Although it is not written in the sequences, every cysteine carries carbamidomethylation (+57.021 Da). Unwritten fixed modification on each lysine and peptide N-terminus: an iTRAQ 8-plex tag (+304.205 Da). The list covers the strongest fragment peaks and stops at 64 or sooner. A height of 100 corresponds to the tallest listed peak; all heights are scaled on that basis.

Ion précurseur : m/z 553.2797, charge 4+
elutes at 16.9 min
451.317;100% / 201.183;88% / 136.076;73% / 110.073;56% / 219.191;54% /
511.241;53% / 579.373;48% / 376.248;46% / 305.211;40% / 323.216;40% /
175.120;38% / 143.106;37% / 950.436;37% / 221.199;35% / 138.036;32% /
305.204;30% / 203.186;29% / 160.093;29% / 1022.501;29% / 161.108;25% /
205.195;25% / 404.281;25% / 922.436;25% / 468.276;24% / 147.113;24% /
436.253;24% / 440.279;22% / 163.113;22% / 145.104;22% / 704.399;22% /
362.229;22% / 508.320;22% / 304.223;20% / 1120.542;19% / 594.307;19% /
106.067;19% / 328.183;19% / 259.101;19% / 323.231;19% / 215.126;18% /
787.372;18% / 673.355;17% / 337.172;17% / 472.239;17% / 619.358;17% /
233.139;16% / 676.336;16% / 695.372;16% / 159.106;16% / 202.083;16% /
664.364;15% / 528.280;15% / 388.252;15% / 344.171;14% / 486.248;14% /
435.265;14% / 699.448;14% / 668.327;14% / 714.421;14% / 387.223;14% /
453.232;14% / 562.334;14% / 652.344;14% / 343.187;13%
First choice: AHCNYAVNSYFQK
Match probability: 99%
Chemical formula: C85[13C]14H148N26[15N]2O27S; Error: -13.7 ppm; Share of listed intensity explained: 30%; Bond coverage: 8 of 12; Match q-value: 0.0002
Marked peaks:
451.317 y1
579.373 y2
376.248 b1
337.172 b3++
787.372 b4
950.436 b5
511.241 b6++
1120.542 b7
110.073 immonium H
136.076 immonium Y
305.211 tag ion

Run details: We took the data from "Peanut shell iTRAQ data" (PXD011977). The material is from Arachis hypogaea. Sample details: run type: fraction series; material: shell; extract: high-pH reversed-phase peptide fraction; itraq channels: mixed treatment conditions. The peptides come from proteins digested with trypsin. Acquired on TripleTOF 5600.